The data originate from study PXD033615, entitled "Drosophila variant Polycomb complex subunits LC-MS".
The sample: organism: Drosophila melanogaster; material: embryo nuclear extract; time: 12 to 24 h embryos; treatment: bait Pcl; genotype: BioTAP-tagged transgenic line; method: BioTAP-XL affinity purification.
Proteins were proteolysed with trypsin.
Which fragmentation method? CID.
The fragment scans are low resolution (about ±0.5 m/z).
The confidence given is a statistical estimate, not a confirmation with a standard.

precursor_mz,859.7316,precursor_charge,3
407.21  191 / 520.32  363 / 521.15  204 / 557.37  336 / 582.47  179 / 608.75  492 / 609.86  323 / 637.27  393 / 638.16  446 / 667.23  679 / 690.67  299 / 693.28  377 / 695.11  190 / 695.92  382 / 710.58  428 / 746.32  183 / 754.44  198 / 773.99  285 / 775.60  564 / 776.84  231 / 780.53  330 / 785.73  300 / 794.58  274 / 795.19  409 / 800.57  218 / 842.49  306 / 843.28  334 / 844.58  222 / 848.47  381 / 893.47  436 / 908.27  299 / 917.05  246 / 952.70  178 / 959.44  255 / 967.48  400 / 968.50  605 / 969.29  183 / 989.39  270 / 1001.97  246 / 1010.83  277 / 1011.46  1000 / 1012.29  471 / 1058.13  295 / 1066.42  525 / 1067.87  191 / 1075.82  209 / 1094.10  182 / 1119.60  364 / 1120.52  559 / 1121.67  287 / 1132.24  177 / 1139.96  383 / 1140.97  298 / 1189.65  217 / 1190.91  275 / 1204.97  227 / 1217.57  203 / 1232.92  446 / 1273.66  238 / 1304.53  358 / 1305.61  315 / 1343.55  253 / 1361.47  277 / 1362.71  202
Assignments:
y4	407.21
y5	520.32
y6	667.23
y7	780.53
y8	893.47
y10	1119.60
y12	1273.66
y12 2+	637.27
y13 2+	695.11
y15 2+	795.19
y17 2+	917.05
y18 2+	967.48
y19 2+	1011.46
y21 2+	1139.96
y23 2+	1232.92
b5	557.37
b9	989.39
b11	1189.65
b12	1304.53
b13	1361.47
b16 2+	843.28
y19-H2O 2+	1001.97
b13-H2O	1343.55
b12 isotope	1305.61
Peptide: IGEEQSTEDAEDGPPELLFIHGGH
Posterior probability: 0.99
Elemental formula: C111H165N29O42; Calculated mass: 2576.1667 Da; Precursor error: +2.4 ppm; Cleavages seen: 15 of 23; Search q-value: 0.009; Termini: one end was not made by the enzyme